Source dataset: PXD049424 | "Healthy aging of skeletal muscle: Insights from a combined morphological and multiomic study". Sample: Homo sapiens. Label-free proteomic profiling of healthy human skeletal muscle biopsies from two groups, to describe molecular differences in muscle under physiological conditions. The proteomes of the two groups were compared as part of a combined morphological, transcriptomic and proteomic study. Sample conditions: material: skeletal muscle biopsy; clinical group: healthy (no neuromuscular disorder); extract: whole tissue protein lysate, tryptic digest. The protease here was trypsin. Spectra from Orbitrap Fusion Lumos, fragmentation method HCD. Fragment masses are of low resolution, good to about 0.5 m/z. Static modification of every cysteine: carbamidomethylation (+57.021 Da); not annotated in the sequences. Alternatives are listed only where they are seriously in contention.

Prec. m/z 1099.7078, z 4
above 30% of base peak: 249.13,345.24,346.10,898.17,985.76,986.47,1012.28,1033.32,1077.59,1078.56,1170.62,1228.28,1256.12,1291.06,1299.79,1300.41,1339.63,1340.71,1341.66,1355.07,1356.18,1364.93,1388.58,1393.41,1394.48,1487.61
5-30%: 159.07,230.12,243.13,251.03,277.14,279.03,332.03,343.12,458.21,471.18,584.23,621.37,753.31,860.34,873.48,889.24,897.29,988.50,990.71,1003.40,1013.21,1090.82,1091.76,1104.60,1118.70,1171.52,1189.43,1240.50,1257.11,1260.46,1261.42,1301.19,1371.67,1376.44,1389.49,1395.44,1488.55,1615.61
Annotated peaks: y3 +PTK (345.24); y4 +L (458.21); y5 +Y (621.37); y7 +HM (889.24); y8 +V (988.50); y10 +HD (1240.50); y17^2+ (1012.28); y18^2+ +M (1077.59); y19^2+ +W (1170.62); y21^2+ +GN (1256.12); y22^2+ +S (1299.79); b2 +LY (277.14); b11 (1393.41); b6-H2O (753.31); b10-H2O (1260.46); b10-NH3 (1261.42); b11-NH3 (1376.44); a2 (249.13); y2-H2O or y4^2+ (230.12); Imm-W (159.07); b11 13C (1394.48)
Match: LYSEDYDDNYDYLESGNWMNDYDSTSHDVHMYLPTK
Confidence in the match: 90%
Other candidates: none
PTMs: none; Elemental formula: C193H263N45O70S2; Share of listed intensity explained: 37%; Backbone bonds with an ion: 13 of 35; Protein's organism: Homo sapiens; Residues the ladder does not order: L1-Y2, S3-D11, Y12-E14, G16-N17, N20-S26, H27-D28, H30-M31, P34-K36